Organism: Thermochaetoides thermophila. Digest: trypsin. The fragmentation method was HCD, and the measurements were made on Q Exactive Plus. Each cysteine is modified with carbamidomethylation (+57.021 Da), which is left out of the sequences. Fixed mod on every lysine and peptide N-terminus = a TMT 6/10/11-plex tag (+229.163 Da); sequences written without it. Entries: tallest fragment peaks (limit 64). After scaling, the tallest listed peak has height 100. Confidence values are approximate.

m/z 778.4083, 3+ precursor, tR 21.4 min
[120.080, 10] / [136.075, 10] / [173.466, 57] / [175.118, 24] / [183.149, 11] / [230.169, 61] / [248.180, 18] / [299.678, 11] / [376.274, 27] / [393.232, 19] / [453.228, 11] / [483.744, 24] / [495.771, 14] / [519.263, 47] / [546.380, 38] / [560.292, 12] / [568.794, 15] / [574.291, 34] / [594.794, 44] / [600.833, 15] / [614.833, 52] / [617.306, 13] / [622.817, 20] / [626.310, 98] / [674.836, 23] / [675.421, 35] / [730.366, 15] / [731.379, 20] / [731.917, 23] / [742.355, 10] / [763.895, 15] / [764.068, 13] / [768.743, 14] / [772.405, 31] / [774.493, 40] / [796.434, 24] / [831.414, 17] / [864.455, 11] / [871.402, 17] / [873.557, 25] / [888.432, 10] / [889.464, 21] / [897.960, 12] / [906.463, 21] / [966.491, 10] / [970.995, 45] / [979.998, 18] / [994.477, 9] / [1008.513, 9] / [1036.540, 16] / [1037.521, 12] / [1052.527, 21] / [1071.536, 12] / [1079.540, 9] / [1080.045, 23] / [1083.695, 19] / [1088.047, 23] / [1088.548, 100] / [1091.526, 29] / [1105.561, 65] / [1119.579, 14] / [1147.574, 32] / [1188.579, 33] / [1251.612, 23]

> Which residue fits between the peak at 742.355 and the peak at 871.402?
For a gap of 129.047, the match is glutamate (E), with residue mass 129.043.

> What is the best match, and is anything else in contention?
YYGEEKPGSGPTSFLSR
Conf.: firm

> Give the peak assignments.
- 175.118: y1
- 864.455: y8
- 1008.513: y10
- 1105.561: y11
- 731.917: y12++
- 796.434: y13++
- 889.464: y15++
- 970.995: y16++
- 393.232: b1
- 742.355: b4
- 871.402: b5
- 614.833: b6++
- 763.895: b10++
- 906.463: b13++
- 979.998: b14++
- 1036.540: b15++
- 1080.045: b16++
- 1071.536: b16-NH3++
- 772.405: precursor-H2O+++
- 120.080: immonium F
- 136.075: immonium Y
- 230.169: whole tag